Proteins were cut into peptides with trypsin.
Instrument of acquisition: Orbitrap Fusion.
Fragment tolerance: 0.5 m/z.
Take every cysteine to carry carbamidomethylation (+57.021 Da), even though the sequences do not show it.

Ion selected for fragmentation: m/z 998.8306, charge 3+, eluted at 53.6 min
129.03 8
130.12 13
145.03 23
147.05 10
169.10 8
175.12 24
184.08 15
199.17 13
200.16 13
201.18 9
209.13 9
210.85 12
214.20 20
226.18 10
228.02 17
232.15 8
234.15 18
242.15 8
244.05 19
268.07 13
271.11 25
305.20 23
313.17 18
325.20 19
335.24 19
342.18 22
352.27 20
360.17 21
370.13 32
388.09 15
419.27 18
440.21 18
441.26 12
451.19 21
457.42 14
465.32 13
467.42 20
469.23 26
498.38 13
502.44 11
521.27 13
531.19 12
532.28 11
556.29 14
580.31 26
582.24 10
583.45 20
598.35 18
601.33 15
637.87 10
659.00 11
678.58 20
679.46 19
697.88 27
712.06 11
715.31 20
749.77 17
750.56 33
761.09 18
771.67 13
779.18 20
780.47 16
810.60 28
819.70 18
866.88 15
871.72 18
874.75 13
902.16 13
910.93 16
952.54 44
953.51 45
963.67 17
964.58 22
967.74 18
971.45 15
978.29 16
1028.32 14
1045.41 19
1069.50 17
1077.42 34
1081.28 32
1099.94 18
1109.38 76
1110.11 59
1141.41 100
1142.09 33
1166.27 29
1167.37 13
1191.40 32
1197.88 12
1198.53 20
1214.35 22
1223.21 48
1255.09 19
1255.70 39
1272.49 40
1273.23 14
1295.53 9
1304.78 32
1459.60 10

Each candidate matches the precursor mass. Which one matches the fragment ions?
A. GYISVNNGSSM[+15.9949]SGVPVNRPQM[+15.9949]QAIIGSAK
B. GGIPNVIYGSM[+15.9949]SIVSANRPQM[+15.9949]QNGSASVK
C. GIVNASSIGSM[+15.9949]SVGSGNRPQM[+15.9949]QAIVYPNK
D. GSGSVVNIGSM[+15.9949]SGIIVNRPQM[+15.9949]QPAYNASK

D, that is, GSGSVVNIGSM[+15.9949]SGIIVNRPQM[+15.9949]QPAYNASK. Matched b and y ions stand at 7 for A, 8 for B, 3 for C and 18 for D.

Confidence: 99%
Interpreted peaks:
m/z 129.03: y_1-H2O
m/z 130.12: y_1-NH3
m/z 145.03: b_2
m/z 147.05: y_1
m/z 184.08: b_3-H2O
m/z 234.15: y_2
m/z 271.11: b_4-H2O
m/z 305.20: y_3
m/z 370.13: b_5-H2O
m/z 388.09: b_5
m/z 419.27: y_4
m/z 469.23: b_6-H2O
m/z 582.24: y_5
m/z 601.33: b_7
m/z 750.56: y_7
m/z 761.09: y_13++ or y_21+++
m/z 810.60: y_14++
m/z 866.88: y_15++
m/z 1069.50: y_19++
m/z 1141.41: y_21++
m/z 1197.88: y_22++
m/z 1255.09: y_23++